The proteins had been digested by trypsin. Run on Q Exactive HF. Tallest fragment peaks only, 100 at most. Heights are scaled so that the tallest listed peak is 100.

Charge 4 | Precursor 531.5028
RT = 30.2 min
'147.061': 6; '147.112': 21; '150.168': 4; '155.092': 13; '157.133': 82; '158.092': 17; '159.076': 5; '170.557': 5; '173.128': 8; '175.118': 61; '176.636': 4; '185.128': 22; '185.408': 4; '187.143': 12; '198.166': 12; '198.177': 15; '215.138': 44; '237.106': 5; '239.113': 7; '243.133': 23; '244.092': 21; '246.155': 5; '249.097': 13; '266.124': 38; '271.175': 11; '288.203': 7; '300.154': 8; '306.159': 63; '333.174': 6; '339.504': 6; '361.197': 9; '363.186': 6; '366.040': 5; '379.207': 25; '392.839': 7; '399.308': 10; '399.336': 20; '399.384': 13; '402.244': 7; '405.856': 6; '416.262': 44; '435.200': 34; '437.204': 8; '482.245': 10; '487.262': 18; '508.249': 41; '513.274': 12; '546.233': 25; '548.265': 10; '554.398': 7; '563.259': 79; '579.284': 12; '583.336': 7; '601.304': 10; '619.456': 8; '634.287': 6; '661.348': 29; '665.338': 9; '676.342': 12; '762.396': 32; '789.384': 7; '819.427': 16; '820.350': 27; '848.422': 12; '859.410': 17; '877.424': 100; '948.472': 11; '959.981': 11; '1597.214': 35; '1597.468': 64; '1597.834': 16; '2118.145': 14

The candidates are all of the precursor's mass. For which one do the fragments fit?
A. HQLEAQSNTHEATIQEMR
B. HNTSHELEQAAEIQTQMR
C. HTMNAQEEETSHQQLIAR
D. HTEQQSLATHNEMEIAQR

It is A, HQLEAQSNTHEATIQEMR. Compare the matched b and y ions: 10 for A, 2 for B, 4 for C and 3 for D.

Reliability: secure, 99%
Peak annotations: 158.092 y1-NH3; 175.118 y1; 249.097 b2-NH3; 266.124 b2; 306.159 y2; 361.197 b3-H2O; 379.207 b3; 435.200 y3; 508.249 b4; 546.233 y4-NH3; 563.259 y4; 579.284 b5; 676.342 y5; 848.422 y7
Likely also present: ALDTLNTGEK, 2+, precursor 531.28. Ions: 147.112 y1; 185.128 b2; 300.154 b3; 333.174 y3; 548.265 y5; 661.348 y6; 762.396 y7; 877.424 y8